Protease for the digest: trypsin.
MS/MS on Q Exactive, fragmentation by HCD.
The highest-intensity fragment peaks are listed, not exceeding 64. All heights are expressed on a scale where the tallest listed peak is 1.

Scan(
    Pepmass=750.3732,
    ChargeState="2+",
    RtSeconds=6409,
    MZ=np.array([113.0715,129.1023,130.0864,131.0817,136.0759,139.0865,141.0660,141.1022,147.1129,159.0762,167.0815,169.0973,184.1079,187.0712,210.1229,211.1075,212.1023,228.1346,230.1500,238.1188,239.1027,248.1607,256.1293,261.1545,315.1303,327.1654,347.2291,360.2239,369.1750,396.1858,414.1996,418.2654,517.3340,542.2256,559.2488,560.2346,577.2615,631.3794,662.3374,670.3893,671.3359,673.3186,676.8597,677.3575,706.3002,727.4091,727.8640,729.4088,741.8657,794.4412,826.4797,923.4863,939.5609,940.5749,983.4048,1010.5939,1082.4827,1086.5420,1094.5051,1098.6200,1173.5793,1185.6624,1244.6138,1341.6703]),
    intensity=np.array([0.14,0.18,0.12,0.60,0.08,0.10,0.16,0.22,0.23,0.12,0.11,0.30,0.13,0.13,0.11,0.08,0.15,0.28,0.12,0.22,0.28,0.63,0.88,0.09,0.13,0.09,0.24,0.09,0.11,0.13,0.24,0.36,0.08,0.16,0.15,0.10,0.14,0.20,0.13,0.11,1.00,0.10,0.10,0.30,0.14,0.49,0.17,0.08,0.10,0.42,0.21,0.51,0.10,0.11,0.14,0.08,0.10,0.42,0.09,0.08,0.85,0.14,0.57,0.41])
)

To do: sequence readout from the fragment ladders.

The uncharged mass of the precursor at m/z 750.3732 (2+) is 1498.732 Da.

y ladder, read from the C-terminal end, beginning with water plus a proton (19.018):
y1 147.1129: +128.0951 = K
y2 248.1607: +101.0478 = T
y3 347.2291: +99.0684 = V
y4 418.2654: +71.0363 = A
y5 517.3340: +99.0686 = V
y6 631.3794: +114.0454 = N
y7 794.4412: +163.0618 = Y
y8 923.4863: +129.0451 = E
y9 1086.5420: +163.0557 = Y
y10 1173.5793: +87.0373 = S
y11 1244.6138: +71.0345 = A
y12 1341.6703: +97.0565 = P
The gap from the last y ion to the whole peptide (MH+) is 158.07, which corresponds to T with the terminal +57.02

b series, reading in from the N-terminus, initial value a proton (1.007):
b1 159.0762: +158.0689 = T with the terminal +57.02
b2 256.1293: +97.0531 = P
b3 327.1654: +71.0361 = A
b4 414.1996: +87.0342 = S
b5 577.2615: +163.0619 = Y
b6 706.3002: +129.0387 = E
b8 983.4048: +277.1046 = a gap, perhaps N + Y
b9 1082.4827: +99.0779 = V

The peptide that matches is (cam)-TPASYEYNVAVTK, with a calculated mass of 1498.730 Da.

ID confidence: 85%
Ion assignments: y1-H2O at 129.1023 | y1-NH3 at 130.0864 | a1 at 131.0817 | immonium Y at 136.0759 | PA-CO internal at 141.1022 | y1 at 147.1129 | b1 at 159.0762 | PA internal at 169.0973 | a2 at 228.1346 | y2-H2O at 230.1500 | b2-H2O at 238.1188 | y2 at 248.1607 | b2 at 256.1293 | b3 at 327.1654 | y3 at 347.2291 | b4-H2O at 396.1858 | b4 at 414.1996 | y4 at 418.2654 | y5 at 517.3340 | b5-H2O at 559.2488 | b5 at 577.2615 | y6 at 631.3794 | y12-H2O^2+ at 662.3374 | y12^2+ at 671.3359 | b6 at 706.3002 | prec-NH3^2+ at 741.8657 | y7 at 794.4412 | y8 at 923.4863 | b8 at 983.4048 | b9 at 1082.4827 | y9 at 1086.5420 | y10 at 1173.5793 | y11 at 1244.6138 | y12 at 1341.6703